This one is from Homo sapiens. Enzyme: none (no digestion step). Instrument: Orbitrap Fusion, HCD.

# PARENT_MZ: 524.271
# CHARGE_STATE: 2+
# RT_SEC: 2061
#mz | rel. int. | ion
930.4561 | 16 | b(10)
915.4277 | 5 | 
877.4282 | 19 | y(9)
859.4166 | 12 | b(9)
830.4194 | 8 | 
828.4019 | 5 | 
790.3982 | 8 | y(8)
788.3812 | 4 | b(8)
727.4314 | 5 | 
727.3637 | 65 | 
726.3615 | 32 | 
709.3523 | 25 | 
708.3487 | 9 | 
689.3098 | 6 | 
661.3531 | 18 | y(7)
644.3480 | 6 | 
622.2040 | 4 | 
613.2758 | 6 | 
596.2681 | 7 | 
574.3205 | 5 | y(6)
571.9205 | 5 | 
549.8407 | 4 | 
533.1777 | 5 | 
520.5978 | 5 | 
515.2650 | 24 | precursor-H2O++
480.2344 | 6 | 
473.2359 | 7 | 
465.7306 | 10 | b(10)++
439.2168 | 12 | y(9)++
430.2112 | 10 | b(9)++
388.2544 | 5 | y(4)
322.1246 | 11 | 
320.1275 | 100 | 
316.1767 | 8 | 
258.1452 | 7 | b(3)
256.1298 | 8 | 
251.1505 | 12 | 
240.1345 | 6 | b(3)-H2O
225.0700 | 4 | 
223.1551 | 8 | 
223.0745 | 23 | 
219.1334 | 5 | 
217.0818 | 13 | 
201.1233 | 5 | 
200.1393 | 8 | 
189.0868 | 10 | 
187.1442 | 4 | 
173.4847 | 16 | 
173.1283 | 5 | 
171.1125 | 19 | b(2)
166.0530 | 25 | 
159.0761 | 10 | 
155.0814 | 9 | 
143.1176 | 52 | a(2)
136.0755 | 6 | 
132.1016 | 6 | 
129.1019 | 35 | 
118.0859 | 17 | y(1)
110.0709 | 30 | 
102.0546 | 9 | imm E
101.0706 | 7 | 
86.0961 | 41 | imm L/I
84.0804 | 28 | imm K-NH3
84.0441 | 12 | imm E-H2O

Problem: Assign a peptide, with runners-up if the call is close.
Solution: GLSESDAKAAV
Reliability: 99%

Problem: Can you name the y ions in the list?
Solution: y1, y4, y6, y7, y8 and y9.

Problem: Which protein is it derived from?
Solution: Ribonuclease P protein subunit p30 (RPP30, P78346), residues 211 to 221.

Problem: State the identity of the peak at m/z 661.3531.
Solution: m/z 661.3531 is due to y(7), that is, the last 7 residues (SDAKAAV), charge 1+.